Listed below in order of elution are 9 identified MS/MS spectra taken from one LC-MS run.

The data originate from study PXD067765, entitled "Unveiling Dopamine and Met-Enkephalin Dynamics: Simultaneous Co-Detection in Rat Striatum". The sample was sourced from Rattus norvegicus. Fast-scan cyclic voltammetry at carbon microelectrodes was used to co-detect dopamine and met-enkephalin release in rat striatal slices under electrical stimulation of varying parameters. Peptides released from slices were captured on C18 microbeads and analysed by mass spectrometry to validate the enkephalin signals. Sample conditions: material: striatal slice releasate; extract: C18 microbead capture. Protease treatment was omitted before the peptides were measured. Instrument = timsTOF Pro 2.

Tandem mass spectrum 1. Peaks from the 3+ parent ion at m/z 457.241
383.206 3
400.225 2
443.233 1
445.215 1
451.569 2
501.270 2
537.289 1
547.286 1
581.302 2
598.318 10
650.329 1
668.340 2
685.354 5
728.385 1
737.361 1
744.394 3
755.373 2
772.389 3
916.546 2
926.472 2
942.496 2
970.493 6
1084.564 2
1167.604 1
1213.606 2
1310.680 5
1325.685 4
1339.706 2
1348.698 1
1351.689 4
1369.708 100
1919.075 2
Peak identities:
400.225 → y3 +PQR
501.270 → y4 +T
598.318 → y5 +P
1213.606 → y11
685.354 → b6
772.389 → b7 +S
970.493 → b9 +PT
383.206 → b3-NH3
581.302 → b5-NH3
668.340 → b6-NH3
755.373 → b7-NH3
744.394 → a7
942.496 → a9
451.569 → precursor-NH3(3+)
1369.708 → precursor
Call: RRSPTSSPTPQR
Reliability: high
PTMs: none

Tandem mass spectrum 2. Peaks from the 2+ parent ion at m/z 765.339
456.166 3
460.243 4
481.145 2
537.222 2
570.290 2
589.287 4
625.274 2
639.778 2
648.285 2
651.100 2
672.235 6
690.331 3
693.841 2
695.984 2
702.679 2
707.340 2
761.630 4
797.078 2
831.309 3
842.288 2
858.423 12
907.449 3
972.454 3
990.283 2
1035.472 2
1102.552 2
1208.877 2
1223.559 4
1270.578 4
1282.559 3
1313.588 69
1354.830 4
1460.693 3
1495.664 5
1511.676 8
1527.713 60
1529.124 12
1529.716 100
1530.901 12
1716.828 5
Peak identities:
460.243 → y4
589.287 → y5 +E
690.331 → y6 +T
858.423 → y8 +PA
972.454 → y9 +N
1313.588 → y12 +PDE
672.235 → b6
648.285 → y12-H2O(2+)
456.166 → int PDEN
Call: SEPDENPATEPRST
Reliability: high
PTMs: none

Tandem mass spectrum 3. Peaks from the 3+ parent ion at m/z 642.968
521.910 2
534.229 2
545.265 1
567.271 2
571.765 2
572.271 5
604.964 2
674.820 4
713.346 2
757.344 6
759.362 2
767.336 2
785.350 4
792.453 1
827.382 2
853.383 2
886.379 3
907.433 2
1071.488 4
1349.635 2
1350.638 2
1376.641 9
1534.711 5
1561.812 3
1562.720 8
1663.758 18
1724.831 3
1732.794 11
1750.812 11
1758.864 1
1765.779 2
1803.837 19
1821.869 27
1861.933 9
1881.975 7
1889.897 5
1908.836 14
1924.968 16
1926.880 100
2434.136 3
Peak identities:
785.350 → y7
907.433 → y16(2+)
757.344 → b6
886.379 → b7 +E
1071.488 → b9 +GK
571.765 → b10(2+) +A
1376.641 → b12 +PH
1562.720 → b13 +W
1663.758 → b14 +T
1750.812 → b15 +S
1821.869 → b16 +A
767.336 → y7-H2O
1732.794 → b15-H2O
1803.837 → b16-H2O
1534.711 → a13
1926.880 → precursor
Call: (ac)-ADERKDEGKAPHWTSAS
Reliability: very high
PTMs: acetylation on the N-terminus

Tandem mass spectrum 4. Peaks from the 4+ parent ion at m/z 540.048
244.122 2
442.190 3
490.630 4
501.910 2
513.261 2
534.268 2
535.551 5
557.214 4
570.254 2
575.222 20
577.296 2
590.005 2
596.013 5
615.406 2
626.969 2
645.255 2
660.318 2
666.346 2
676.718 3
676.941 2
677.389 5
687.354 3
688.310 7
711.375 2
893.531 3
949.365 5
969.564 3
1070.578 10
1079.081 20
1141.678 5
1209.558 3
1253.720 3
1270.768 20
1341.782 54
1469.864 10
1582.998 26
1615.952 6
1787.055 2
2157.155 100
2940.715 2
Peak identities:
615.406 → y5
1141.678 → y9
1270.768 → y10 +E
1341.782 → y11 +A
1469.864 → y12 +K
490.630 → y12(3+)
1582.998 → y13 +L
676.718 → y17(3+)
575.222 → b5
688.310 → b6 +L
1253.720 → y10-NH3
442.190 → b4-H2O
557.214 → b5-H2O
660.318 → a6
535.551 → precursor-H2O(4+)
1079.081 → precursor(2+)
2157.155 → precursor
244.122 → int DK
Call: (ac)-SDKSDLKAELERKKQRLA
Reliability: high
PTMs: acetylation on the N-terminus

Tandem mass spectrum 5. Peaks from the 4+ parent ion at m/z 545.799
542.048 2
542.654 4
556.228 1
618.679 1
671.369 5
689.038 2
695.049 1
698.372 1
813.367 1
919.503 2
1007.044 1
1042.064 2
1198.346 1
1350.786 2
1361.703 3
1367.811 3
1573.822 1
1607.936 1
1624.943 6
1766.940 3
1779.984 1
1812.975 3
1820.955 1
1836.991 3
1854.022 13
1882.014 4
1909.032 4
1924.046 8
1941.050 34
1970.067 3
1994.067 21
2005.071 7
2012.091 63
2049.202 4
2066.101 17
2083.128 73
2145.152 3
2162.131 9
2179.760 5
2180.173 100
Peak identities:
1367.811 → y11
1624.943 → y13 +KE
1854.022 → y16 +GGD
618.679 → y16(3+)
1941.050 → y17 +S
2012.091 → y18 +A
671.369 → y18(3+)
2083.128 → y19 +A
1042.064 → y19(2+)
695.049 → y19(3+)
556.228 → b7
813.367 → b9 +KE
1350.786 → y11-NH3
1607.936 → y13-NH3
1779.984 → y15-NH3
1836.991 → y16-NH3
1924.046 → y17-NH3
1994.067 → y18-H2O
2066.101 → y19-NH3
2180.173 → precursor
Call: PAASGGDKEAVARRLLRQER
Reliability: high
PTMs: none

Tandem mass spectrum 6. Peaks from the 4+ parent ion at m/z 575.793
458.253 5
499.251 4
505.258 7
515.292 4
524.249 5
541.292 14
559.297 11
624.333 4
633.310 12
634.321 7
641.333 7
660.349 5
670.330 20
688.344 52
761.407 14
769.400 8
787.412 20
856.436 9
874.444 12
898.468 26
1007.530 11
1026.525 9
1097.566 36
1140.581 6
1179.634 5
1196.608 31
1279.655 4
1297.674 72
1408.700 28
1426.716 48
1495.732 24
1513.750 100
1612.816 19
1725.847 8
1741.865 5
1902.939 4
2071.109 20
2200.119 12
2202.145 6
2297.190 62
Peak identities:
633.310 → y5
761.407 → y6 +K
898.468 → y7 +H
1026.525 → y8 +Q
1097.566 → y9 +A
1297.674 → y11 +TV
1426.716 → y12 +E
1513.750 → y13 +S
505.258 → y13(3+)
1612.816 → y14 +V
1741.865 → y15 +E
458.253 → b4
559.297 → b5 +T
688.344 → b6 +E
787.412 → b7 +V
874.444 → b8 +S
1279.655 → y11-H2O
1408.700 → y12-H2O
1495.732 → y13-H2O
541.292 → b5-H2O
670.330 → b6-H2O
769.400 → b7-H2O
856.436 → b8-H2O
660.349 → a6
524.249 → int HKEE
634.321 → y5+i
Call: KESLTEVSETVAQHKEERLS
Reliability: very high
PTMs: none

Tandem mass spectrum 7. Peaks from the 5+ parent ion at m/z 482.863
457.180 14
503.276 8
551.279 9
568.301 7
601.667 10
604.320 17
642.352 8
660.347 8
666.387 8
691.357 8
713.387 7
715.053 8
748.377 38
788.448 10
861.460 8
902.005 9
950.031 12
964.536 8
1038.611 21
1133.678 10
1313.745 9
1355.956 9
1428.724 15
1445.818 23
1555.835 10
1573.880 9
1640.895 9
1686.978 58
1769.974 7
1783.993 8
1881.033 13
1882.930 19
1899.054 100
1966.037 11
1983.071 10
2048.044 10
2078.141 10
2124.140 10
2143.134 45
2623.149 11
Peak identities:
503.276 → y4
604.320 → y5 +T
691.357 → y6 +S
748.377 → y7 +G
861.460 → y8 +I
666.387 → y12(2+)
1445.818 → y13 +N
1573.880 → y14 +K
1686.978 → y15 +L
1899.054 → y17 +PD
950.031 → y17(2+)
2143.134 → y19 +PM(ox)
715.053 → y19(3+)
1313.745 → y12-H2O
1783.993 → y16-H2O
1881.033 → y17-H2O
568.301 → int PDLKN
Call: APVPM(ox)PDLKNVRSKIGSTENLK
Reliability: very high
PTMs: oxidation on M5

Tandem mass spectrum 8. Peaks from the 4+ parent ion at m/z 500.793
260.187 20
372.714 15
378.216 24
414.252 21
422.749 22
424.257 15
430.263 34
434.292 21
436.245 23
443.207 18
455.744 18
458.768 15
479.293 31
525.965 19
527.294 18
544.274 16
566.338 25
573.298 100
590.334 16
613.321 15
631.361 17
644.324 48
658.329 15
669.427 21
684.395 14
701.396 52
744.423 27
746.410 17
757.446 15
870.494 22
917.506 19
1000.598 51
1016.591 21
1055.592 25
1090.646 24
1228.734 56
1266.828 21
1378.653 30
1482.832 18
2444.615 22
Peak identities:
260.187 → y2 +LK
631.361 → y5 +EEL
917.506 → y8 +SKA
1016.591 → y9 +V
1228.734 → y11 +VL
573.298 → b5
701.396 → b6 +K
436.245 → b8(2+) +AV
684.395 → y6-H2O
378.216 → b7-NH3(2+)
443.207 → int AEEL
Call: TRSIDKAVLVSKAEELLK
Reliability: high
PTMs: none

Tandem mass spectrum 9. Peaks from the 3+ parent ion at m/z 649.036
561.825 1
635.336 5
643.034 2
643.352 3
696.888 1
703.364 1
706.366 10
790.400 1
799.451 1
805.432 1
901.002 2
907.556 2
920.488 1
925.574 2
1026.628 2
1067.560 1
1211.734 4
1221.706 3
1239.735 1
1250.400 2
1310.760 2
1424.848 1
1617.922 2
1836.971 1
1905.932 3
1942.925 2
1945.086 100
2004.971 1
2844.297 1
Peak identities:
635.336 → y6
706.366 → y7 +A
805.432 → y8 +V
1617.922 → y15
925.574 → b8
1026.628 → b9 +T
1239.735 → b11 +NV
1310.760 → b12 +A
799.451 → b15(2+) +TSV
907.556 → b8-H2O
561.825 → b10-H2O(2+)
1221.706 → b11-H2O
1211.734 → a11
643.034 → precursor-H2O(3+)
643.352 → precursor-NH3(3+)
1945.086 → precursor
Call: (ac)-ATLLRSKLTNVATSVSNK
Reliability: high
PTMs: acetylation on the N-terminus